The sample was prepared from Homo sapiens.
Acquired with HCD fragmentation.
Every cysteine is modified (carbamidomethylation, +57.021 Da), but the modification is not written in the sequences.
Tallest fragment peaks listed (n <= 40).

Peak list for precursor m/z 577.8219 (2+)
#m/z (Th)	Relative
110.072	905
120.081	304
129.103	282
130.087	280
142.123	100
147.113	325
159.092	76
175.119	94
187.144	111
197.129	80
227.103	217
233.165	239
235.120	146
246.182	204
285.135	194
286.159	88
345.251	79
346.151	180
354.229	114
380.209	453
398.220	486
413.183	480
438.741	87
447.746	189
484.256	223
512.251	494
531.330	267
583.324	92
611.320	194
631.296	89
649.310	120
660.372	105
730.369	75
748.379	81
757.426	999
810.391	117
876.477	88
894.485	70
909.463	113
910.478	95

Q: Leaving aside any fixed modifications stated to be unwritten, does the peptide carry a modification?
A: No modifications to list.

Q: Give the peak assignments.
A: 110.072 imm(H), 120.081 imm(F), 129.103 y1-H2O, 130.087 y1-NH3, 147.113 y1, 159.092 imm(W), 227.103 internal-PE, 233.165 a2, 235.120 internal-HP, 246.182 y2, 285.135 internal-FH, 345.251 y3, 380.209 b3-H2O, 398.220 b3, 413.183 internal-PEW, 438.741 y7-H2O^2, 447.746 y7^2, 512.251 internal-PEWV, 531.330 y4, 611.320 internal-PEWVV, 660.372 y5, 757.426 y6, 810.391 b6, 876.477 y7-H2O, 894.485 y7, 909.463 b7

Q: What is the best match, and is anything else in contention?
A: LFHPEWVVK (firm, 99%)

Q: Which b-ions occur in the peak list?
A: b3, b6 and b7.

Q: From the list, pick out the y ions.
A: y1, y2, y3, y4, y5, y6 and y7.